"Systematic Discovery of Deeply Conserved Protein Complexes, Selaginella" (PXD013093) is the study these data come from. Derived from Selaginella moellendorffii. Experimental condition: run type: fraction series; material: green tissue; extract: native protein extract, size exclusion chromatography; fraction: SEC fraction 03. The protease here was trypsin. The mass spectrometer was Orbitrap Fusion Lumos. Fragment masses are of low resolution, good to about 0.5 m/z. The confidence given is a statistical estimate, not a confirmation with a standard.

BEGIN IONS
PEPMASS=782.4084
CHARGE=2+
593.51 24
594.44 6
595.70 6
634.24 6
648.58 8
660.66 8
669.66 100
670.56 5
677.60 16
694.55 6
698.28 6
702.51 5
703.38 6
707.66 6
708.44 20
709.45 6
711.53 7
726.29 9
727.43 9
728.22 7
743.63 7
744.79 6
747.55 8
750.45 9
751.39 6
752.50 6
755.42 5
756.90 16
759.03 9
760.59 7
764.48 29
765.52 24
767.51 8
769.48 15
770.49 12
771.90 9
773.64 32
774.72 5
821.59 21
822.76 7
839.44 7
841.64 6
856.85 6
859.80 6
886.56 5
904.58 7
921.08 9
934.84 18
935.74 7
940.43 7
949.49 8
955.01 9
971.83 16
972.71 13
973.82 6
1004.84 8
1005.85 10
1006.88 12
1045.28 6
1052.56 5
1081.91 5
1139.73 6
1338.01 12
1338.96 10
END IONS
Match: LLANM[Oxidation]AILDPDSFK [very strong]
Mods: oxidation on M5 | Chemical formula: C70H114N16O22S | Theoretical neutral mass: 1562.8014 Da | Share of listed intensity explained: 44% | Cleavages seen: 7 of 13 | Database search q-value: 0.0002 | Observed mass: 1562.802 Da
Peak labels:
* 593.51 = y5
* 594.44 = y5 M+1
* 669.66 = y12^2
* 708.44 = y6
* 709.45 = y6 M+1
* 726.29 = y13^2
* 743.63 = b7
* 773.64 = precursor-H2O^2
* 821.59 = y7
* 822.76 = y7 M+1
* 856.85 = b8
* 934.84 = y8
* 935.74 = y8 M+1
* 971.83 = b9
* 1005.85 = y9
* 1338.01 = y12
* 1338.96 = y12 M+1